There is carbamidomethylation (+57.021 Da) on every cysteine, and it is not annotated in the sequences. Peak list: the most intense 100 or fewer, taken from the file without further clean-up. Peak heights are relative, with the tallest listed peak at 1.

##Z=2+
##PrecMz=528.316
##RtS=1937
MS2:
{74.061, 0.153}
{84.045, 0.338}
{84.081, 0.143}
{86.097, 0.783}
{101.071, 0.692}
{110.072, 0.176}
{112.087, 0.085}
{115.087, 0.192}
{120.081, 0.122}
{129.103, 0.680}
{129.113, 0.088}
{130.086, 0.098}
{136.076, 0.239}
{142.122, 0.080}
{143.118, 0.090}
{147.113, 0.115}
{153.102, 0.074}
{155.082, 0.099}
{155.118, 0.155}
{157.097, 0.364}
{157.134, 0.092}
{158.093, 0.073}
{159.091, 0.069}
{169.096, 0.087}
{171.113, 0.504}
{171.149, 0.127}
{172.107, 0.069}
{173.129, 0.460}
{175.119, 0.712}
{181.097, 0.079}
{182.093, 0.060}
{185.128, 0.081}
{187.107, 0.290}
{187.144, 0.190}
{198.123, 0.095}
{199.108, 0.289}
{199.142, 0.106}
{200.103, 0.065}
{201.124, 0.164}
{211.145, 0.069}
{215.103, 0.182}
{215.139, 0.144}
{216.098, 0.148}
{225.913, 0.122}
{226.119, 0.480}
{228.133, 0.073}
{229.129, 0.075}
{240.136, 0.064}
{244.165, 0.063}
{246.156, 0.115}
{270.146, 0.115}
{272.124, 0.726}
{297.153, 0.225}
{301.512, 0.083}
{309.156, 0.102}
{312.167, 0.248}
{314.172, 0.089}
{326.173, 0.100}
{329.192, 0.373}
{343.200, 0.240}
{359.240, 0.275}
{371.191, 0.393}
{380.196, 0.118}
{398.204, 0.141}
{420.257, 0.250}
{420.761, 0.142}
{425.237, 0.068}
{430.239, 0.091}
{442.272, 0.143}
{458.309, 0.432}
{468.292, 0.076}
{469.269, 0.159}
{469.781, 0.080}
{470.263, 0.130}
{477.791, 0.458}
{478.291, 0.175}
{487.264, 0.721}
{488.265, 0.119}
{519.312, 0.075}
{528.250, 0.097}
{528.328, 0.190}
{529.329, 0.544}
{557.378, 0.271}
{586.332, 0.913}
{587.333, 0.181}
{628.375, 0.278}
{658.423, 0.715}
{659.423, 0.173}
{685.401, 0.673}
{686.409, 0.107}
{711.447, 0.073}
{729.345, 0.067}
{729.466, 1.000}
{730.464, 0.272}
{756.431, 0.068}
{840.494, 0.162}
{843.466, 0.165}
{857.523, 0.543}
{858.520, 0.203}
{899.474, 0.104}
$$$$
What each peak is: y1 +R (175.119), y2 +A (246.156), y3 +L (359.240), y4 +V (458.309), y5 +V (557.378), y6 +T (658.423), y7 +A (729.466), y8 +Q (857.523), y9^2+ +P (477.791), b2 +TP (199.108), b4 +QA (398.204), y1-NH3 (158.093), y2-NH3 (229.129), y7-H2O (711.447), y8-NH3 (840.494), y8-H2O^2+ (420.257), b2-H2O (181.097), b3-H2O (309.156), b4-H2O (380.196), a1 (74.061), a2 (171.113), prec-H2O^2+ (519.312), internal-PQA (297.153), imm. Q-NH3 (84.045), imm. L/I (86.097), imm. Q (101.071), imm. R-NH3 (112.087), imm. R (129.113), y8-H2O^2+ isotope (420.761), y9^2+ isotope (478.291), y6 isotope (659.423), y7 isotope (730.464), y8 isotope (858.520)
Call: TPQATVVLAR (near certain, 99%)
Elemental formula: C46H82N14O14
Theoretical neutral mass: 1054.6135 Da
Measured neutral mass: 1054.617 Da

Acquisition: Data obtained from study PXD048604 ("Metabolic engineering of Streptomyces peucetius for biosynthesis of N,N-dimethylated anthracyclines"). This one is from Streptomyces peucetius subsp. caesius. The digestion used trypsin. Instrument: Q Exactive HF, HCD.